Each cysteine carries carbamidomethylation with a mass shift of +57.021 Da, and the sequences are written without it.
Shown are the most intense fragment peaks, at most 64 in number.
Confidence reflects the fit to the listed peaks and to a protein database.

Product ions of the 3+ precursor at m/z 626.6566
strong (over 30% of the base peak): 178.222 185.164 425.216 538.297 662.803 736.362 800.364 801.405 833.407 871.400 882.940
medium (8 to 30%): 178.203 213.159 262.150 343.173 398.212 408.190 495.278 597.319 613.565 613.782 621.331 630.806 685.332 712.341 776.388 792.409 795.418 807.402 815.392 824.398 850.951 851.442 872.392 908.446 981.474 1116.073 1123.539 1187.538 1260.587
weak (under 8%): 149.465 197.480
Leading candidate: LVK[+114.0429]VHGGTTADM[+15.9949]IYSR - 0.99
Formula: C80H132N24O26S
Theoretical neutral mass: 1876.9465 Da
Error: +0.8 ppm
Share of listed intensity explained: 72%
Backbone bonds with an ion: 11 of 15
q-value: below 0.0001
Protein: E3 ubiquitin-protein ligase RNF213 (RNF213, Q63HN8)
Residues: 2448-2463
Species: Homo sapiens
Precursor neutral mass: 1876.948 Da
Residues whose order the peaks leave open: G6-T9, S15-R16
Ion assignments:
185.164,a2
213.159,b2
262.150,y2
343.173,y5^2
408.190,y3-NH3
425.216,y3
495.278,b9-H2O^2
538.297,y4
597.319,b11^2
630.806,y12-CH4SO^2
662.803,y12^2
685.332,y5
712.341,y13^2
736.362,y6-CH4SO
800.364,y6
801.405,y14-CH4SO^2
807.402,y7-CH4SO
824.398,y14-H2O^2
833.407,y14^2
871.400,y7
882.940,y15^2
908.446,y8-CH4SO
1123.539,y11-CH4SO
1187.538,y11

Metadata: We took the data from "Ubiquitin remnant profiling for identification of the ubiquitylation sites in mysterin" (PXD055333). Sample: Homo sapiens. Conditions of this sample: strain: HEK293T; material: cells; genotype: mysterin ATPase mutant (K2426A/K2775A) overexpression; extract: K-ε-GG ubiquitin remnant peptide enrichment. Protease for the digest: trypsin. Instrument = Orbitrap Fusion Lumos; fragmentation = HCD.